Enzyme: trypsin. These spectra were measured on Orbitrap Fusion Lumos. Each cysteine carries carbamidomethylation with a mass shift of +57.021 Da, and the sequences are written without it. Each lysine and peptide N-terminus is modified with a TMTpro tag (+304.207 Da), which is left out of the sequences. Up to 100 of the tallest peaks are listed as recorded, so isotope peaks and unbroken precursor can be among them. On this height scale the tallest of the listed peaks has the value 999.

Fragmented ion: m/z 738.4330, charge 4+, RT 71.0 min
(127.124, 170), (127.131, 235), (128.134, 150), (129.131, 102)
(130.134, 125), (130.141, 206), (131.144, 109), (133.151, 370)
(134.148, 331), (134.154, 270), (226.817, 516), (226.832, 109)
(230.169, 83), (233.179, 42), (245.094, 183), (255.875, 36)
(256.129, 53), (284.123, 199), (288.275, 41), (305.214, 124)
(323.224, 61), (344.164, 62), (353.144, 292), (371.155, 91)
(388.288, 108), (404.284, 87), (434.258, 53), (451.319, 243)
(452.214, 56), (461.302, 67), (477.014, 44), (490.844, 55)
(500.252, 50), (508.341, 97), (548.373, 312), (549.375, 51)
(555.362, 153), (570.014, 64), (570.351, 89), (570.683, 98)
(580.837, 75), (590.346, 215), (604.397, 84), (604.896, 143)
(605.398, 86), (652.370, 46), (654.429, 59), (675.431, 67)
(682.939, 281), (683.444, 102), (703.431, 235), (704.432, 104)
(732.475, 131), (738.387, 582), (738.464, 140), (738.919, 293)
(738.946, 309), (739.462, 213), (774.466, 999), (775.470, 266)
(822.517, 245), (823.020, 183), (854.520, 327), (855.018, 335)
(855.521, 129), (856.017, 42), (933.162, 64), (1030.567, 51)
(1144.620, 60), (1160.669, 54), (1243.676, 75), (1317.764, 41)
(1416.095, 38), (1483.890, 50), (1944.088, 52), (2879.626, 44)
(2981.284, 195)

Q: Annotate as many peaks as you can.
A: [(127.124, "reporter"), (127.131, "reporter"), (128.134, "reporter"), (129.131, "reporter"), (130.134, "reporter"), (130.141, "reporter"), (131.144, "reporter"), (133.151, "reporter"), (134.148, "reporter"), (134.154, "reporter"), (245.094, "int. PM[Oxidation]"), (284.123, "int. PGE"), (305.214, "cleaved tag"), (344.164, "int. VPM[Oxidation]"), (371.155, "int. PGES"), (451.319, "y1"), (461.302, "b2"), (490.844, "y3^2"), (500.252, "int. PM[Oxidation]VGV"), (548.373, "y2"), (549.375, "y2 13C"), (555.362, "y4^2"), (570.014, "y10^3"), (570.351, "y10^3 13C"), (570.683, "y10^3 13C2"), (590.346, "b3"), (604.896, "y5^2"), (605.398, "y5^2 13C"), (654.429, "y6^2"), (675.431, "a4"), (682.939, "y7^2"), (683.444, "y7^2 13C"), (703.431, "b4"), (704.432, "b4 13C"), (732.475, "y8^2"), (774.466, "b5"), (775.470, "b5 13C"), (822.517, "y10-CH4SO^2"), (823.020, "y10-CH4SO^2 13C"), (854.520, "y10^2"), (855.018, "y10^2 13C"), (855.521, "y10^2 13C2"), (856.017, "y10^2 13C3"), (1144.620, "b9"), (1243.676, "b10")]

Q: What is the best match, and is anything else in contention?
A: GVELAPGESVPM[Oxidation]VGVVEKPK, high, 99%

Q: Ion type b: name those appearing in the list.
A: b2, b3, b4, b5, b9 and b10.

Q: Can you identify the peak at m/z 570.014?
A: The peak at m/z 570.014 is the ion y10^3, which here means the last 10 residues (PMVGVVEKPK), charge 3+.